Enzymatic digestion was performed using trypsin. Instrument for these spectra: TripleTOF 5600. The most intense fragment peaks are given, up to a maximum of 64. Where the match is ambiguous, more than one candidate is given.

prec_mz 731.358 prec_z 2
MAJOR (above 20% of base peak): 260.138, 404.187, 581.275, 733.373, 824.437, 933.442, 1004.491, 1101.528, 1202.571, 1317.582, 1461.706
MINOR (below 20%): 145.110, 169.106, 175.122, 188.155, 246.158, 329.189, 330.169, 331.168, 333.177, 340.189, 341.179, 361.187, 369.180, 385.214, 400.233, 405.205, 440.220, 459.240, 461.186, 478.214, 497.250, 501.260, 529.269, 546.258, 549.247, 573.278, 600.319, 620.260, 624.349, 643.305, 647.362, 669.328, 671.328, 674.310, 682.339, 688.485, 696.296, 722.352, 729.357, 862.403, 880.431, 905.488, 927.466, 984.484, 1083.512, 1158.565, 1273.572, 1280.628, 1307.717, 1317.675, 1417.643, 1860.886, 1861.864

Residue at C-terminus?
Arginine, symbol R.

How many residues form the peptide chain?
The peptide is 13 residues long.

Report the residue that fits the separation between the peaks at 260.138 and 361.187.
Taking the difference yields 101.049, in agreement with threonine (T), residue mass 101.048.

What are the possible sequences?
(itraq4)-DTPAAELAAMGDR
Match confidence: near certain

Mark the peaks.
1101.53 -> y11; 1202.57 -> y12; 824.44 -> b7-H2O; 1004.49 -> y10; 933.44 -> y9; 260.14 -> b1; 733.37 -> y7; 369.18 -> int PAAE; 862.40 -> y8; 529.27 -> b4; 361.19 -> b2; 549.25 -> y5; 729.36 -> b6; 175.12 -> y1; 1083.51 -> y11-H2O; 600.32 -> b5; 478.21 -> y4; 722.35 -> p-H2O(2+); 461.19 -> y4-NH3; 440.22 -> b3-H2O; 145.11 -> tag ion

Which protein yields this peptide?
HIT family protein (DN052_12705, A0A2W1K144), residues 112 to 124.

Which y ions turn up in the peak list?
y1, y4, y5, y7, y8, y9, y10, y11 and y12.

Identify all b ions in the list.
b1, b2, b4, b5 and b6.

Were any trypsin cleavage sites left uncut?
No site was missed.